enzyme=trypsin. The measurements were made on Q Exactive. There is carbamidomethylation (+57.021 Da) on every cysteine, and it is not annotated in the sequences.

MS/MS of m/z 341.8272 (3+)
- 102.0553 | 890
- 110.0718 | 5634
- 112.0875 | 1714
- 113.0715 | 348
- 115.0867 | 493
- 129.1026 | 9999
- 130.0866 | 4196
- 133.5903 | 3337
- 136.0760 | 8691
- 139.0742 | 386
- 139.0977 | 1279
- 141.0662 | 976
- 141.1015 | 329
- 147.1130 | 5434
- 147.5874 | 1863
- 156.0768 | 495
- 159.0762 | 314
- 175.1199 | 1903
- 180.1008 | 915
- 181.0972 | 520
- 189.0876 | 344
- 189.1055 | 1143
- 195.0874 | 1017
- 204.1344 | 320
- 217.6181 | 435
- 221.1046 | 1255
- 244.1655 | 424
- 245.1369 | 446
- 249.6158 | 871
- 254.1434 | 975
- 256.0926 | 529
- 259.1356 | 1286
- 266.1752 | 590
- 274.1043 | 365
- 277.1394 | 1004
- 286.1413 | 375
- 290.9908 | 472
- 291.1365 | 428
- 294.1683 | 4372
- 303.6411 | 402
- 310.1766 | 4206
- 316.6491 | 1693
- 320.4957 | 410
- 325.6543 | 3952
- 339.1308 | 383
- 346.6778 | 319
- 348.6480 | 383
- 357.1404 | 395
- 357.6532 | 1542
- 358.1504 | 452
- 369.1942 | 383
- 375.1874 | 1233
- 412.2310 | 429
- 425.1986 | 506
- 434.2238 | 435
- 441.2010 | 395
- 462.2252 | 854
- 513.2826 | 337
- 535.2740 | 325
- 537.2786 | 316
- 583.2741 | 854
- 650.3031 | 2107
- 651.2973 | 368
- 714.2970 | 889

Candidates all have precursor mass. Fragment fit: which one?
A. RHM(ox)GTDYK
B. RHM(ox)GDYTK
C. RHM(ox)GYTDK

Selected: A, RHM(ox)GTDYK.

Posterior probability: 0.99
Interpreted peaks: 147.1130 = y1 +K | 310.1766 = y2 +Y | 425.1986 = y3 +D | 583.2741 = y5 +GT | 294.1683 = b2 +RH | 147.5874 = b2^2 | 441.2010 = b3 +M(ox) | 221.1046 = b3^2 | 249.6158 = b4^2 +G | 714.2970 = b6 +TD | 357.6532 = b6^2 | 129.1026 = y1-18 | 130.0866 = y1-17 | 357.1404 = y6-17^2 | 277.1394 = b2-17 | 139.0742 = b2-17^2 | 434.2238 = b4-64 | 535.2740 = b5-64 | 291.1365 = b5-18^2 | 650.3031 = b6-64 | 348.6480 = b6-18^2 | 266.1752 = a2 | 320.4957 = precursor-64^3 | 141.0662 = int(GT-18) | 159.0762 = int(GT) | 256.0926 = int(GTD-18) | 274.1043 = int(GTD) | 110.0718 = H immonium | 112.0875 = R-17 immonium | 136.0760 = Y immonium